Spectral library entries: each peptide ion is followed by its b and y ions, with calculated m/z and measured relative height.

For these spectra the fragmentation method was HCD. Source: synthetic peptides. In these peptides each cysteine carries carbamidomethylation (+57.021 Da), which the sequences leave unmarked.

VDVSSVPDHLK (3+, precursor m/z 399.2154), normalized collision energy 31
  pic 147.1128 / 22 "y1+"
  pic 199.1315 / 3 "y3++"
  pic 215.1026 / 51 "b2+"
  pic 260.1969 / 7 "y2+"
  pic 305.1714 / 20 "y5++"
  pic 314.1711 / 22 "b3+"
  pic 354.7056 / 1 "y6++"
  pic 397.2558 / 22 "y3+"
  pic 441.7376 / 2 "y8++"
  pic 488.2351 / 2 "b5+"
  pic 491.2718 / 1 "y9++"
  pic 512.2827 / 10 "y4+"
  pic 548.7853 / 2 "y10++"
  pic 587.3035 / 3 "b6+"
  pic 609.3355 / 100 "y5+"
  pic 708.4039 / 11 "y6+"
  pic 795.4359 / 14 "y7+"
  pic 882.4680 / 21 "y8+"

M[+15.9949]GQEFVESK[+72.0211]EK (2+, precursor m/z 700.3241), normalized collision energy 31
  pic 147.1128 / 54 "y1+"
  pic 205.0641 / 18 "b2+"
  pic 276.1554 / 19 "y2+"
  pic 333.1227 / 42 "b3+"
  pic 462.1653 / 22 "b4+"
  pic 469.7451 / 4 "y7++"
  pic 476.2715 / 19 "y3+"
  pic 534.2664 / 5 "y8++"
  pic 563.3035 / 51 "y4+"
  pic 598.2957 / 8 "y9++"
  pic 627.2714 / 1 "b10++"
  pic 692.3461 / 100 "y5+"
  pic 708.3021 / 1 "b6+"
  pic 791.4146 / 58 "y6+"
  pic 837.3447 / 4 "b7+"
  pic 924.3768 / 1 "b8+"
  pic 938.4829 / 58 "y7+"
  pic 1067.5255 / 43 "y8+"
  pic 1195.5841 / 11 "y9+"
  pic 1252.6056 / 5 "y10+"

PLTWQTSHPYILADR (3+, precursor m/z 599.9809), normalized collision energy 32
  pic 175.1190 / 57 "y1+"
  pic 181.0951 / 29 "y3++"
  pic 211.1441 / 61 "b2+"
  pic 294.1792 / 5 "y5++"
  pic 361.1830 / 13 "y3+"
  pic 375.7109 / 4 "y6++"
  pic 424.2372 / 26 "y7++"
  pic 474.2671 / 22 "y4+"
  pic 476.2378 / 9 "b8++"
  pic 492.7667 / 8 "y8++"
  pic 524.7642 / 1 "b9++"
  pic 536.2827 / 3 "y9++"
  pic 586.8066 / 5 "y10++"
  pic 587.3511 / 29 "y5+"
  pic 650.8359 / 4 "y11++"
  pic 743.8755 / 25 "y12++"
  pic 750.4145 / 21 "y6+"
  pic 794.3994 / 55 "y13++"
  pic 812.4119 / 1 "b14++"
  pic 814.4094 / 2 "b7+"
  pic 847.4672 / 100 "y7+"
  pic 850.9414 / 19 "y14++"
  pic 951.4683 / 8 "b8+"
  pic 984.5261 / 18 "y8+"
  pic 1071.5582 / 11 "y9+"
  pic 1172.6058 / 17 "y10+"
  pic 1300.6644 / 13 "y11+"

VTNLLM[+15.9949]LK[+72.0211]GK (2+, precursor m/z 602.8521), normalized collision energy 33
  pic 147.1128 / 22 "y1+"
  pic 201.1234 / 43 "b2+"
  pic 204.1343 / 39 "y2+"
  pic 315.1663 / 39 "b3+"
  pic 389.2306 / 4 "y6++"
  pic 404.2504 / 39 "y3+"
  pic 428.2504 / 17 "b4+"
  pic 517.3344 / 35 "y4+"
  pic 541.3344 / 4 "b5+"
  pic 553.3179 / 4 "y9++"
  pic 664.3698 / 70 "y5+"
  pic 688.3698 / 3 "b6+"
  pic 777.4539 / 100 "y6+"
  pic 801.4539 / 5 "b7+"
  pic 890.5380 / 29 "y7+"
  pic 1004.5809 / 57 "y8+"
  pic 1105.6285 / 17 "y9+"

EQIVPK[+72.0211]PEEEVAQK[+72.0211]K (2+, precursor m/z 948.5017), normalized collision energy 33
  pic 147.1128 / 8 "y1+"
  pic 258.1085 / 87 "b2+"
  pic 347.2289 / 10 "y2+"
  pic 371.1925 / 61 "b3+"
  pic 452.2427 / 6 "y7++"
  pic 546.3246 / 10 "y4+"
  pic 565.2904 / 9 "y9++"
  pic 645.3930 / 7 "y5+"
  pic 713.8748 / 21 "y11++"
  pic 763.4091 / 6 "y12++"
  pic 903.4782 / 6 "y7+"
  pic 1129.5735 / 85 "y9+"
  pic 1426.7424 / 100 "y11+"
  pic 1525.8108 / 10 "y12+"

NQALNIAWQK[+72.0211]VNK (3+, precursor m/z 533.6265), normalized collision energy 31
  pic 147.1128 / 45 "y1+"
  pic 243.1088 / 57 "b2+"
  pic 261.1557 / 32 "y2+"
  pic 314.1459 / 44 "b3+"
  pic 344.7030 / 2 "y5++"
  pic 360.2242 / 16 "y3+"
  pic 427.2299 / 32 "b4+"
  pic 437.7427 / 9 "y6++"
  pic 473.2613 / 3 "y7++"
  pic 541.2729 / 74 "b5+"
  pic 560.3402 / 58 "y4+"
  pic 654.3569 / 56 "b6+"
  pic 688.3988 / 42 "y5+"
  pic 725.3940 / 17 "b7+"
  pic 874.4781 / 100 "y6+"
  pic 911.4734 / 3 "b8+"
  pic 945.5153 / 22 "y7+"
  pic 1039.5320 / 1 "b9+"
  pic 1058.5994 / 2 "y8+"

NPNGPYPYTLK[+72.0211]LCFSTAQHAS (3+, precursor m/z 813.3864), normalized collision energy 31
  pic 177.0870 / 13 "y2+"
  pic 212.1030 / 26 "b2+"
  pic 257.1244 / 6 "y5++"
  pic 314.1459 / 86 "y3+"
  pic 326.1459 / 13 "b3+"
  pic 351.1643 / 3 "y7++"
  pic 383.1674 / 4 "b4+"
  pic 442.2045 / 18 "y4+"
  pic 480.2201 / 6 "b5+"
  pic 513.2416 / 67 "y5+"
  pic 614.2892 / 27 "y6+"
  pic 643.2834 / 100 "b6+"
  pic 659.3273 / 50 "b11++"
  pic 701.3213 / 58 "y7+"
  pic 740.3362 / 2 "b7+"
  pic 848.3897 / 76 "y8+"
  pic 903.3995 / 49 "b8+"
  pic 963.4587 / 11 "b16++"
  pic 1004.4472 / 55 "b9+"
  pic 1057.0066 / 9 "y18++"
  pic 1117.5312 / 54 "b10+"
  pic 1317.6473 / 14 "b11+"
  pic 1430.7314 / 2 "b12+"

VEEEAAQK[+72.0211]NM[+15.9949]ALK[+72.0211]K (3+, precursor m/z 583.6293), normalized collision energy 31
  pic 147.1128 / 80 "y1+"
  pic 229.1183 / 100 "b2+"
  pic 339.6964 / 3 "y5++"
  pic 347.2289 / 69 "y2+"
  pic 358.1609 / 25 "b3+"
  pic 396.7178 / 4 "y6++"
  pic 460.3130 / 27 "y3+"
  pic 479.2298 / 7 "b8++"
  pic 487.2035 / 19 "b4+"
  pic 496.7759 / 15 "y7++"
  pic 531.3501 / 39 "y4+"
  pic 536.2513 / 3 "b9++"
  pic 558.2406 / 22 "b5+"
  pic 560.8052 / 11 "y8++"
  pic 596.3237 / 5 "y9++"
  pic 609.7690 / 6 "b10++"
  pic 629.2777 / 18 "b6+"
  pic 631.8423 / 1 "y10++"
  pic 645.2875 / 3 "b11++"
  pic 678.3855 / 32 "y5+"
  pic 757.3363 / 17 "b7+"
  pic 760.8849 / 1 "y12++"
  pic 792.4284 / 50 "y6+"
  pic 957.4524 / 3 "b8+"
  pic 992.5445 / 31 "y7+"
  pic 1120.6030 / 6 "y8+"
  pic 1191.6401 / 6 "y9+"
  pic 1218.5306 / 1 "b10+"
  pic 1262.6772 / 3 "y10+"
  pic 1289.5677 / 1 "b11+"
  pic 1402.6519 / 1 "b12+"